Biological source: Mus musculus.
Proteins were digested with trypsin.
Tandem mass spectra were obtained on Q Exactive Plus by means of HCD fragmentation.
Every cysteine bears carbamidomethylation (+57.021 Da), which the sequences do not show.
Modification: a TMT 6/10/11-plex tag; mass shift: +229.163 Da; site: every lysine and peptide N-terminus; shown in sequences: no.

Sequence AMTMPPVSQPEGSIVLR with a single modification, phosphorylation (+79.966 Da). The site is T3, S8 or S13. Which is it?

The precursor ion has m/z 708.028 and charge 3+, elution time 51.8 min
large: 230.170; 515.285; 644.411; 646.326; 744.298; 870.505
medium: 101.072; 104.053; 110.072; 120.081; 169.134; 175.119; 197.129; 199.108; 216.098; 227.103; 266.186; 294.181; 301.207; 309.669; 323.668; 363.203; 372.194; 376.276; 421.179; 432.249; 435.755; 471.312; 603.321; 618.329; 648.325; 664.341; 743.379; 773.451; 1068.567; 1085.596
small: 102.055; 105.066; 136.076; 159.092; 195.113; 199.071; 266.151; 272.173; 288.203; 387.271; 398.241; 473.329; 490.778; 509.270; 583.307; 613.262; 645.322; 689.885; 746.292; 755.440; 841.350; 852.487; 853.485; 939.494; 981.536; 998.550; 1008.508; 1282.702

Compatible with y13^2 at 689.885, b4 at 744.298 and y10 at 1085.596: T3. Not compatible: S8. Ion(s) y6 at 644.411, b4 at 744.298 and y8 at 870.505: match for T3, no match for S13. T3 bears the modification, and the peptide is AMT(+79.97)MPPVSQPEGSIVLR.

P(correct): 99%
Ion assignments: [(175.119, "y1"), (288.203, "y2"), (387.271, "y3"), (644.411, "y6"), (773.451, "y7"), (870.505, "y8"), (435.755, "y8^2"), (1085.596, "y10"), (689.885, "y13^2"), (301.207, "b1"), (432.249, "b2"), (613.262, "b3"), (744.298, "b4"), (841.350, "b5"), (755.440, "y7-H2O"), (852.487, "y8-H2O"), (853.485, "y8-NH3"), (981.536, "y9-NH3"), (490.778, "y9-H2O^2"), (1068.567, "y10-NH3"), (515.285, "b3-H3PO4"), (646.326, "b4-H3PO4"), (743.379, "b5-H3PO4"), (939.494, "b7-H3PO4"), (169.134, "PV-CO internal"), (195.113, "PP internal"), (197.129, "PV internal"), (199.108, "PE-CO internal"), (216.098, "SQ internal"), (227.103, "PE internal"), (294.181, "PPV internal"), (509.270, "PPVSQ internal"), (583.307, "PEGSIV internal"), (101.072, "immonium Q"), (102.055, "immonium E"), (104.053, "immonium M"), (230.170, "whole tag")]